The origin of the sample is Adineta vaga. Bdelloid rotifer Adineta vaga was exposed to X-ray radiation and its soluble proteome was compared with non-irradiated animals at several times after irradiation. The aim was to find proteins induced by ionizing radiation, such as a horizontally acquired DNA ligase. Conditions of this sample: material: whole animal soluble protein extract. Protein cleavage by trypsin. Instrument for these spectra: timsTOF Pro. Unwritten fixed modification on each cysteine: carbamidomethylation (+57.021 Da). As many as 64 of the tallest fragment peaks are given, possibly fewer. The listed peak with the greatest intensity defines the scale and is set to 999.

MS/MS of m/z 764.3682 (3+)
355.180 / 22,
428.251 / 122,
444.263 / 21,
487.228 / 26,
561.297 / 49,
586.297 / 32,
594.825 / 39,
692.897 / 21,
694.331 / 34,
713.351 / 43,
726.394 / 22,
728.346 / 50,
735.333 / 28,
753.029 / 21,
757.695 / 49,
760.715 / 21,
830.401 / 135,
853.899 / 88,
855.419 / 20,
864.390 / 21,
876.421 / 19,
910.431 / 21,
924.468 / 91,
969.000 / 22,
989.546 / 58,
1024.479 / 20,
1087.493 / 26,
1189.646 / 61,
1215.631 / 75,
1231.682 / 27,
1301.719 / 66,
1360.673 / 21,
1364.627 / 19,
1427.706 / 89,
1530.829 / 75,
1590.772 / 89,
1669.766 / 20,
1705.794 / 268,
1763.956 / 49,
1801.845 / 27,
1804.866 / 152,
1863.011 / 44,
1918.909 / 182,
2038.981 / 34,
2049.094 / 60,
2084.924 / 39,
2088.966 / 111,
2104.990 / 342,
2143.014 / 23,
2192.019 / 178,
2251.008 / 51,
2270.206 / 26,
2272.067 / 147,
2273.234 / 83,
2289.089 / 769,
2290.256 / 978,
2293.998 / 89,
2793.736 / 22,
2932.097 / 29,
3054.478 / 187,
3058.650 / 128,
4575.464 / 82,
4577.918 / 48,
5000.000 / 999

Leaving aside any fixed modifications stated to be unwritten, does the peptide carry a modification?
None to report.

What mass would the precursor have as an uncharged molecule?
2290.083 Da, obtained as 3 × (m/z − 1.00728).

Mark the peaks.
355.180 b3-H2O, 487.228 b4, 586.297 b5, 728.346 y6, 864.390 b7, 924.468 y8, 1215.631 y10, 1427.706 y12, 1590.772 y13, 1705.794 y14, 1804.866 y15, 1918.909 y16, 2104.990 y17, 2192.019 y18

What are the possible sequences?
VSWNVDYPDYKPVEYTTSK (very strong)